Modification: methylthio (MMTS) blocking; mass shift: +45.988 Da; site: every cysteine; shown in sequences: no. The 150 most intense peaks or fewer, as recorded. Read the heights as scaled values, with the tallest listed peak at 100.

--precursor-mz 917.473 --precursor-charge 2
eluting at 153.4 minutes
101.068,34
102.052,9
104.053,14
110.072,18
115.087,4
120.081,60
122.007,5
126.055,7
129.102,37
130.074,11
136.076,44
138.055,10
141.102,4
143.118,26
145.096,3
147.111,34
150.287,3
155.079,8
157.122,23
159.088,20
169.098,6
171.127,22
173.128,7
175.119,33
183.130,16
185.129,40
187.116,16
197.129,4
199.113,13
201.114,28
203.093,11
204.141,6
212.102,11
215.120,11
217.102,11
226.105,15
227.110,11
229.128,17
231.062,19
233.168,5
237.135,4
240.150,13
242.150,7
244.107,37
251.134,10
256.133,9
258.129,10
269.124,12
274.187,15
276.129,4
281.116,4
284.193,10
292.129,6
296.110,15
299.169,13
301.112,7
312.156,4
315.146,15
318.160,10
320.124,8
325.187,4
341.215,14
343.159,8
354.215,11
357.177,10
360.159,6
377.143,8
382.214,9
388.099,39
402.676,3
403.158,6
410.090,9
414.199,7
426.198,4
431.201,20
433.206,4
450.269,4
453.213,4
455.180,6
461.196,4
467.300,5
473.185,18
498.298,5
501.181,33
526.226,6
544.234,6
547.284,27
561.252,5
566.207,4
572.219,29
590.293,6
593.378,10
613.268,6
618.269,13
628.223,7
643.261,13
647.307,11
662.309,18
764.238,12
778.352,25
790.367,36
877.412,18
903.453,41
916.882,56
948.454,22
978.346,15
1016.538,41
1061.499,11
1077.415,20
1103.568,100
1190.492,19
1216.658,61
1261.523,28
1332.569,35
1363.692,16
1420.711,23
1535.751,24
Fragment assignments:
y(1) +R: 175.119
y(2) +V: 274.187
y(5) +SGE: 547.284
y(6) +D: 662.309
y(7) +Q: 790.367
y(8) +L: 903.453
y(9) +L: 1016.538
y(10) +S: 1103.568
y(11) +L: 1216.658
y(14) +DGF: 1535.751
b(3) +GIQ: 299.169
b(4) +D: 414.199
b(5)-H2O: 453.213
a(2): 143.118
internal QDG: 301.112
internal DGF: 320.124
internal IQD: 357.177
internal DGFL: 433.206
immonium F: 120.081
Match: GIQDGFLSLLQDSGEVR (confidence 99%)
Calculated monoisotopic mass: 1832.9268 Da
Matched intensity: 28%
Backbone bonds with an ion: 11 of 16
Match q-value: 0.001
Measured neutral mass: 1832.931 Da
Order taken from the database: G1-Q3, G5-F6, S13-E15

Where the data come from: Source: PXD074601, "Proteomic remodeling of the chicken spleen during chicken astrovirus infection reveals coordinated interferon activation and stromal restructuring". Sample organism: Gallus gallus. Spleen homogenized in SDS buffer, FASP digestion with trypsin/LysC after TCEP reduction and MMTS alkylation; nanoAcquity UPLC RP-18 160 min gradient, Q Exactive, data-dependent top-12 MS/MS, label-free quantification. The proteins had been digested by trypsin. What were the spectra measured on? Q Exactive.